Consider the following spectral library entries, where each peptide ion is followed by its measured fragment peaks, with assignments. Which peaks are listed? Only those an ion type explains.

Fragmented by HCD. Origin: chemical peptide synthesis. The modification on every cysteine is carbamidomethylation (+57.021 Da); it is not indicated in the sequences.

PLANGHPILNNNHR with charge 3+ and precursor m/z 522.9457
110.071=29 (Imm-H)
175.119=20 (y1)
183.149=97 (a2)
199.181=7 (internal IL-CO)
211.144=29 (b2)
227.174=5 (internal IL)
295.656=8 (b6++)
309.128=8 (internal NGH)
312.178=17 (y2)
380.168=31 (internal ANGH)
384.195=6 (y6++)
400.723=5 (b8++)
489.266=35 (y8++)
540.260=9 (y4)
557.799=10 (y9++)
562.311=10 (b11-H2O++)
573.280=5 (b6-NH3)
586.304=7 (y10++)
590.305=34 (b6)
643.330=6 (y11++)
654.303=23 (y5)
670.338=16 (b7-NH3)
678.845=58 (y12++)
726.876=11 (y13-NH3++)
735.388=43 (y13++)
767.388=48 (y6)
880.468=15 (y7)
960.491=8 (y8-NH3)
977.524=100 (y8)
Est. probability: 99%